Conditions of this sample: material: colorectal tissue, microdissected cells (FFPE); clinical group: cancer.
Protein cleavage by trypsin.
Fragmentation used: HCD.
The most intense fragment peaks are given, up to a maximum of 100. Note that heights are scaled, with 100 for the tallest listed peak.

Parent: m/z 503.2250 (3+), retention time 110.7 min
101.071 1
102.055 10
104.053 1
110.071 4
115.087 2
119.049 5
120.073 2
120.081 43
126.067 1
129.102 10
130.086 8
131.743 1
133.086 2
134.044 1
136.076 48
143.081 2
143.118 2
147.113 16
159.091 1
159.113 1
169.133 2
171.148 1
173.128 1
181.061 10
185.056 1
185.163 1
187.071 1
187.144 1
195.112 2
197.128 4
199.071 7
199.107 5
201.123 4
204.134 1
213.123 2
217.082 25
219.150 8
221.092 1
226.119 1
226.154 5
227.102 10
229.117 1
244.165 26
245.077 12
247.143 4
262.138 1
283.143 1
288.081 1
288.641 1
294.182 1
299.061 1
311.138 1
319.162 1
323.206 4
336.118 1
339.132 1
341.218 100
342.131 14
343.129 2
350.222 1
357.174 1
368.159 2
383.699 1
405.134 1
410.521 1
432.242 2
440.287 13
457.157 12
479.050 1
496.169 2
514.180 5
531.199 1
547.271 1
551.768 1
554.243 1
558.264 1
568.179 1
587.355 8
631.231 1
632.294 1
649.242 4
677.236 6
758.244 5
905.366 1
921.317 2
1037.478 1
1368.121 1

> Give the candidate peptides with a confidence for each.
DEPEDDGYFVPPK [99%]

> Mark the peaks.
{"102.055": "imm. E", "120.081": "imm. F", "129.102": "y1-H2O", "130.086": "y1-NH3", "136.076": "imm. Y", "147.113": "y1", "169.133": "internal VP-CO", "195.112": "internal PP", "197.128": "internal VP", "199.107": "internal EP-CO", "217.082": "a2", "219.150": "internal FV-CO", "221.092": "internal GY", "226.154": "y2-H2O", "227.102": "internal EP", "244.165": "y2", "245.077": "b2", "247.143": "internal FV", "283.143": "internal YF-CO", "288.081": "internal DDG", "294.182": "y5++", "311.138": "internal YF", "323.206": "y3-H2O", "336.118": "internal DGY", "341.218": "y3", "342.131": "b3", "368.159": "internal GYF", "440.287": "y4", "457.157": "internal PEDD", "514.180": "internal PEDDG", "587.355": "y5", "632.294": "y11++", "677.236": "internal PEDDGY", "758.244": "b7", "921.317": "b8"}

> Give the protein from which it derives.
DNA topoisomerase 1 (TOP1, P11387), residues 118 to 130.

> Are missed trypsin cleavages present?
No missed sites.

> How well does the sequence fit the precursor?
The error is +1.1 ppm relative to the theoretical m/z of 503.2244.

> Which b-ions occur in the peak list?
b2, b3, b7 and b8.